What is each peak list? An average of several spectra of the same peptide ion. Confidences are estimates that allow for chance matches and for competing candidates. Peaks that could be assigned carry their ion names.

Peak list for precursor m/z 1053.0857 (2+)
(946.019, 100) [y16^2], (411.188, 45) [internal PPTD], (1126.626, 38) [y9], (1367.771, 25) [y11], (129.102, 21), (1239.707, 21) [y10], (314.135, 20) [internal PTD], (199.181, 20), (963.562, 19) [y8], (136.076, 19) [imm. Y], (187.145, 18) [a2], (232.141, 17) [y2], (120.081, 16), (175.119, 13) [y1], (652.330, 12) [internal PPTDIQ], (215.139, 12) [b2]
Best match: TIPPTDIQLYYQTLLIGR - fairly confident, 90%
Modified residues: none; Chemical formula: C98H157N23O28; Calculated monoisotopic mass: 2104.1568 Da; Bond coverage: 7 of 17; Protein match: DNA polymerase III subunit tau (dnaX, P06710); Location: 319-336; Protein's organism: Escherichia coli

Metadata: The sample comes from Escherichia coli. Fragmented using HCD.